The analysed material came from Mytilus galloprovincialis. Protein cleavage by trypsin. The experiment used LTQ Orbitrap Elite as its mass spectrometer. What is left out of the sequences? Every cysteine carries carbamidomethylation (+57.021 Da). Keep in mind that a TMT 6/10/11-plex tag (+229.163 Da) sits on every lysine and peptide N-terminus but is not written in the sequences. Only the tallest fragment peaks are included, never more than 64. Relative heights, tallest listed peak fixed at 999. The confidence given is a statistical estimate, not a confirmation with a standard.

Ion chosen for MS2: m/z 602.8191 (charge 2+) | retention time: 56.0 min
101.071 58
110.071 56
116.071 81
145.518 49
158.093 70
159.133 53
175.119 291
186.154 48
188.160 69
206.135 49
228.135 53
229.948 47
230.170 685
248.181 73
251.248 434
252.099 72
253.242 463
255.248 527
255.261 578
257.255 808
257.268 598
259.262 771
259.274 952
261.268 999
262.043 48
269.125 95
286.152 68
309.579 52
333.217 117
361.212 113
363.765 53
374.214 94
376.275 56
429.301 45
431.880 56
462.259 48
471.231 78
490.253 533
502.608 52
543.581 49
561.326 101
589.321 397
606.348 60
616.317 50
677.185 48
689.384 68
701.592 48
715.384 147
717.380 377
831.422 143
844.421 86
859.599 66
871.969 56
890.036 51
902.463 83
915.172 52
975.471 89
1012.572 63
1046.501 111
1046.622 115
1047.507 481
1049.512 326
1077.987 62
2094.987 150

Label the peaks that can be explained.
imm(Q) (101.071), y1-NH3 (158.093), y1 (175.119), whole tag (230.170), y2-NH3 (286.152), a1 (333.217), b1 (361.212), y3 (374.214), a2 (462.259), y4-NH3 (471.231), b2 (490.253), a3 (561.326), b3 (589.321), y5 (616.317), a4 (689.384), y6 (715.384), b4 (717.380), b5 (831.422), y7 (844.421), b6 (902.463)

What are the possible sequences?
MEVQNAQR
Confidence: 99%

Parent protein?
ATP synthase subunit b (MGAL_10B057900, A0A8B6F178), residues 235 to 242; the same sequence is also encoded elsewhere (other genes: 1).

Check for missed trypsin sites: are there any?
Missed cleavages: none.

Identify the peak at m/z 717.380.
m/z 717.380: b4, the first 4 residues (MEVQ), charge 1+.

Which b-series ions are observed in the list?
b1, b2, b3, b4, b5 and b6.